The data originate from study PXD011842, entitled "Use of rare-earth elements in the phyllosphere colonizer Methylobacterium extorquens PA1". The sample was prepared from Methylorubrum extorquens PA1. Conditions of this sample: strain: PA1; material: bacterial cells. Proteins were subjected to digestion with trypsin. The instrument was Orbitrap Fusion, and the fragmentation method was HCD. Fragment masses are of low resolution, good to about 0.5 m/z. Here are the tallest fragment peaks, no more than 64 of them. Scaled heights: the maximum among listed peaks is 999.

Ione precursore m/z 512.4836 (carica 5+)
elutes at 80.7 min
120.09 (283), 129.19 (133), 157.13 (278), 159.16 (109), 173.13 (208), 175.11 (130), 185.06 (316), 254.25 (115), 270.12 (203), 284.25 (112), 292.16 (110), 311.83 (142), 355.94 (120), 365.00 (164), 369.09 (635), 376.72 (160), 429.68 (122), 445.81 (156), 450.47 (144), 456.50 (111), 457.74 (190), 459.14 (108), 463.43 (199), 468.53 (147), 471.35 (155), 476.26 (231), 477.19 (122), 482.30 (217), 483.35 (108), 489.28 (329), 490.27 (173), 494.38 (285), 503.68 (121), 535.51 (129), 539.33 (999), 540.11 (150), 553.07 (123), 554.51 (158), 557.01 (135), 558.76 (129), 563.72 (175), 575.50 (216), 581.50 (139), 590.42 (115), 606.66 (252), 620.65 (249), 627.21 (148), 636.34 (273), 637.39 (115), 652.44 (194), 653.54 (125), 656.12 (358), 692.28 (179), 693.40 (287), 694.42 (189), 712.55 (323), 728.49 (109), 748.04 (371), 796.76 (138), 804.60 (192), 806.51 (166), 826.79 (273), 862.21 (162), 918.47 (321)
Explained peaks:
  157.13 a2 or y1-H2O
  175.11 y1
  185.06 b2
  369.09 y3
  482.30 y4
  539.33 y5
  558.76 b10^2+
  652.44 y6
  712.55 b13^2+
  748.04 b14^2+
  804.60 b15^2+
  918.47 b17^2+
First choice: LAIC(cam)TNKVESHAVALLDALGIGHR
Confidence in the match: firm, 99%
Modifications: carbamidomethylation on C4 | Theoretical neutral mass: 2557.3799 Da | Precursor mass error: +0.7 ppm | Backbone bonds with an ion: 11 of 23 | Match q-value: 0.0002 | Measured neutral mass: 2557.382 Da | Residues the ladder does not order: L1-A2, I3-S10, H11-V13, L16-D17, G22-H23